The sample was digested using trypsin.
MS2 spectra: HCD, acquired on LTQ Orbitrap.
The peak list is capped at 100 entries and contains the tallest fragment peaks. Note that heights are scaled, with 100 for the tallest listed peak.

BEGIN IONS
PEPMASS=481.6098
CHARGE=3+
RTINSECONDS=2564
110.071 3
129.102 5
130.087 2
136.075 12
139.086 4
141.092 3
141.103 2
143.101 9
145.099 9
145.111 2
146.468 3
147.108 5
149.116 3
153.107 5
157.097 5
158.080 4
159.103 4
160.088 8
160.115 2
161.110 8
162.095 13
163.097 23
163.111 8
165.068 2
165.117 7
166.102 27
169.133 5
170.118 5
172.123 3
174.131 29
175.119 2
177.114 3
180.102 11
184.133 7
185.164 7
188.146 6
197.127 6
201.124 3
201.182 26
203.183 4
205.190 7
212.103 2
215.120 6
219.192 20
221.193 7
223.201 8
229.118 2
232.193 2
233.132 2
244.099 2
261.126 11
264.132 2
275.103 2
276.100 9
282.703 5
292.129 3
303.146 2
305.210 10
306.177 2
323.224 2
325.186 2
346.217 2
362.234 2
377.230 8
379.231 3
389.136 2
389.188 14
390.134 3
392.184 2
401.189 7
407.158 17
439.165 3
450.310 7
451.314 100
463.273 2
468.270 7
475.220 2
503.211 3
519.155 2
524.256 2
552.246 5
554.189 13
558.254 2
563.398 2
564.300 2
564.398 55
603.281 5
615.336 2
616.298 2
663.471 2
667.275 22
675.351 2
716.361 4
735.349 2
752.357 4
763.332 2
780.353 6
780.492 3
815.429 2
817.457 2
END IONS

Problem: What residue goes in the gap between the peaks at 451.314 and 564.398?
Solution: Here the gap is 113.084, a match for leucine or isoleucine (L/I) with its residue mass of 113.084.

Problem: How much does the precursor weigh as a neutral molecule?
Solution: 1441.808 Da, from (m/z − 1.00728) × 3.

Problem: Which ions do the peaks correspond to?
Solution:
451.314	y1
564.398	y2
282.703	y2 2+
663.471	y3
261.126	b2
389.188	b3
552.246	b4
667.275	b5
780.353	b6
197.127	b2-CH4SO
325.186	b3-CH4SO
716.361	b6-CH4SO
763.332	b6-NH3
815.429	b7-CH4SO
233.132	a2
752.357	a6
439.165	int. M(ox)QY
554.189	int. M(ox)QYD
136.075	imm. Y
305.210	intact tag

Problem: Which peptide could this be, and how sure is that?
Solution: LM(ox)QYDIVIK(itraq8)
Probability: 0.99

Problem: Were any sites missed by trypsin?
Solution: No, none.

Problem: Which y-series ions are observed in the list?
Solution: y1, y2 and y3.

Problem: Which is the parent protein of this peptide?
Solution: Inter-alpha-trypsin inhibitor heavy chain H1 (ITIH1, Q0VCM5), residues 167 to 175.